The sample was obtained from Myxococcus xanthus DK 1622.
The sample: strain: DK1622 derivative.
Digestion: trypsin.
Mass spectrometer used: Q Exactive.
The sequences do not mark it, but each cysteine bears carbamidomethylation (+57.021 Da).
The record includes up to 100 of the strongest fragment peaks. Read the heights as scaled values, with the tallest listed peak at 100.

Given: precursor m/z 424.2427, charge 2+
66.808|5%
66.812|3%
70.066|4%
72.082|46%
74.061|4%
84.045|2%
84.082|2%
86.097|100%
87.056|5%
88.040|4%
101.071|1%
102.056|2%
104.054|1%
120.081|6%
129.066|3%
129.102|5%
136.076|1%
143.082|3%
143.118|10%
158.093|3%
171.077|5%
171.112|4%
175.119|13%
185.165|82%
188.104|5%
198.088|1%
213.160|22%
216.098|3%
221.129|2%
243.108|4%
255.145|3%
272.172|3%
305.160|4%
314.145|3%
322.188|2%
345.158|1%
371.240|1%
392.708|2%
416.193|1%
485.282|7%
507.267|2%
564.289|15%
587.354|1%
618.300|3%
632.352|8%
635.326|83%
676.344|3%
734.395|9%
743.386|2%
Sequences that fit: {"LVAGNAFR": 0.99}
Modifications: none
Calculated monoisotopic mass: 846.4712 Da
Precursor error: -0.4 ppm
Matched intensity: 83%
Source protein: TonB-dependent receptor (MXAN_0518, Q1DEY6)
Location: 731-738
Measured neutral mass: 846.471 Da
Stretches of unproven order: N5-A6
Annotation: 175.12 [y1 +R], 322.19 [y2 +F], 507.27 [y4 +NA], 564.29 [y5 +G], 635.33 [y6 +A], 734.40 [y7 +V], 213.16 [b2 +LV], 158.09 [y1-NH3], 305.16 [y2-NH3], 618.30 [y6-NH3], 185.17 [a2], 101.07 [internal AG-CO], 129.07 [internal AG], 143.12 [internal VA-CO], 171.11 [internal VA], 243.11 [internal AGN], 314.15 [internal AGNA], 72.08 [immonium V], 86.10 [immonium L/I], 87.06 [immonium N], 120.08 [immonium F]